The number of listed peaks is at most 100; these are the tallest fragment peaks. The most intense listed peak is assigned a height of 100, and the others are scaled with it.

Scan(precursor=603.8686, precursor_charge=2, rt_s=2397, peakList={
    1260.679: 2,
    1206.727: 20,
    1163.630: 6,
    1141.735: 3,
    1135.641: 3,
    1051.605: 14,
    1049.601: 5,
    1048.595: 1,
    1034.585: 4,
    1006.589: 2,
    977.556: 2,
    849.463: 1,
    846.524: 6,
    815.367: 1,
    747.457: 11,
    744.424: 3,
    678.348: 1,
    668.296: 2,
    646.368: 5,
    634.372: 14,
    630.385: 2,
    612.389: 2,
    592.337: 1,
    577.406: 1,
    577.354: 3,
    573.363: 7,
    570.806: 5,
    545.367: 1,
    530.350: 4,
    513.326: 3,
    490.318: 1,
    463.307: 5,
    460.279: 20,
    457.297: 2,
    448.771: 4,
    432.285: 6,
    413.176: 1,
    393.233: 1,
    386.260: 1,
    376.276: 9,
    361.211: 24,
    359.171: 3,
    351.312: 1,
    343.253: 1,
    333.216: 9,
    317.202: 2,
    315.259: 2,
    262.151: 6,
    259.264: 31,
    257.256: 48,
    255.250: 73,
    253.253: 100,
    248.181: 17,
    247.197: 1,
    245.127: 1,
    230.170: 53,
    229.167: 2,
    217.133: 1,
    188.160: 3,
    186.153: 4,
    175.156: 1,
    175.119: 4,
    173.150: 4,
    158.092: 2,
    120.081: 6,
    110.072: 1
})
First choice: [+229.1629]-MVIGNSK[+229.1629] (99%)
Calculated monoisotopic mass: 1205.7208 Da; Mass error: +1.6 ppm; Intensity explained: 33%; Backbone bonds with an ion: 6 of 6; From protein: formate--tetrahydrofolate ligase (KIW84_066450, A0A9D4WI23); Location: 349-355; Precursor neutral mass: 1205.723 Da
Ion assignments: {"230.170": "tag ion", "333.216": "a1", "361.211": "b1", "376.276": "y1", "432.285": "a2", "460.279": "b2", "463.307": "y2", "545.367": "a3", "573.363": "b3", "577.354": "y3", "630.385": "b4", "634.372": "y4", "744.424": "b5", "747.457": "y5", "846.524": "y6", "1206.727": "precursor"}

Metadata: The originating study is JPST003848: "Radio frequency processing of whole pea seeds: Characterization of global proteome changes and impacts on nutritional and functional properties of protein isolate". The sample comes from Lathyrus oleraceus subsp. oleraceus. Conditions of this sample: material: seed protein isolate. Digest: trypsin. The instrument was Q Exactive.